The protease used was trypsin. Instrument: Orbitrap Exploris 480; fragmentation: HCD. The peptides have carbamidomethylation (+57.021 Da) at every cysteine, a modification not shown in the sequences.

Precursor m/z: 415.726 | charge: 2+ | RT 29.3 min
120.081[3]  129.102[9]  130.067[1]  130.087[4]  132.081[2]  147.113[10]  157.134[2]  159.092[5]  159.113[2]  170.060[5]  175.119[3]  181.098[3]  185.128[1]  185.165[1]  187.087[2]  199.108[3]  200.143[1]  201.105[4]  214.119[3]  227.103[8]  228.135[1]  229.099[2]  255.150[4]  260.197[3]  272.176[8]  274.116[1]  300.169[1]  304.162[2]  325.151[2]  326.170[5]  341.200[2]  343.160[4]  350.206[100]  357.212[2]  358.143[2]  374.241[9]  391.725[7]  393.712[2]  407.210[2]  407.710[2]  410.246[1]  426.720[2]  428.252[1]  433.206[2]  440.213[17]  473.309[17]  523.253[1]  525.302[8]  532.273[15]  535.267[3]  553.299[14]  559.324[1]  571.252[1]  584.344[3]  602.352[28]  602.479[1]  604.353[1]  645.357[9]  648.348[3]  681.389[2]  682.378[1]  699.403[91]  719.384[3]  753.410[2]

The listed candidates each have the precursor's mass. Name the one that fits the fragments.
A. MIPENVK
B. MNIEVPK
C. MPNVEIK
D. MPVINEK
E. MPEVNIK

Answer: E

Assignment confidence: 99%
Peak assignments: 350.21 y6++, 699.40 y6, 602.35 y5, 440.21 int(PEVN), 473.31 y4, 553.30 int(PEVNI), 147.11 y1, 374.24 y3, 129.10 y1-H2O, 227.10 int(PE), 326.17 int(PEV), 130.09 y1-NH3, 343.16 int(EVN), 201.11 a2, 584.34 y5-H2O, 260.20 y2, 199.11 int(PE-CO), 214.12 int(VN), 357.21 y3-NH3, 325.15 int(EVN-H2O), 407.21 parent-NH3++, 341.20 y6-H2O++, 229.10 b2, 358.14 b3, 681.39 y6-H2O, 682.38 y6-NH3, 228.14 int(NI), 571.25 b5